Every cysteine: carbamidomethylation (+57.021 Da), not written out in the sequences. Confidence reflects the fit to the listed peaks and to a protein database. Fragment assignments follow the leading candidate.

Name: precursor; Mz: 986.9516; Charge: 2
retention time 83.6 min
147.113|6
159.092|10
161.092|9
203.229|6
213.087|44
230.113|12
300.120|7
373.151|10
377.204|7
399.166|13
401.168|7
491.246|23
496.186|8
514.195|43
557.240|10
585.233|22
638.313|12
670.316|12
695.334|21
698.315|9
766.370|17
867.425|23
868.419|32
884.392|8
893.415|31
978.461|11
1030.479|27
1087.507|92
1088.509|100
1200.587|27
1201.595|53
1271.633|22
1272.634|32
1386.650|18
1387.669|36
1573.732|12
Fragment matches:
mz,ion
1088.509,y10 iso1
1087.507,y10
514.195,int(PDWD)
1272.634,y12 iso1
1030.479,y9
1200.587,y11
867.425,y8
491.246,y4
1271.633,y12
585.233,int(PDWDA)
695.334,y6
1386.650,y13
766.370,y7
399.166,int(PDW)
230.113,int(TAG)
638.313,y5
159.092,immonium W
373.151,int(WDA)
698.315,int(PDWDAL)
161.092,a2
884.392,y16-NH3++
377.204,y3
401.168,b4
300.120,int(SPD)
147.113,y1
Best hit: TSPDWDALGYTAGFNTEK, probability 99%
Molecular formula: C88H125N21O31 | Theoretical neutral mass: 1971.8850 Da | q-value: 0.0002 | Residues the ladder does not order: T1-D4, T16-E17

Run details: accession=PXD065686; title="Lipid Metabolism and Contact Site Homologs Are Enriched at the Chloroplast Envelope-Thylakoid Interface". The sample originates from Lathyrus oleraceus. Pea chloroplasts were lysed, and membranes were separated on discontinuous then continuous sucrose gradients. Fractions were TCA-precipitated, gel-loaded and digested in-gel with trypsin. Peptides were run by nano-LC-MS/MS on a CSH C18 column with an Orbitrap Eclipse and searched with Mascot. Sample details: material: chloroplast membrane fraction; extract: sucrose gradient membrane fraction, in-gel tryptic digest. Digestion was done with trypsin. These spectra were measured on Orbitrap Eclipse.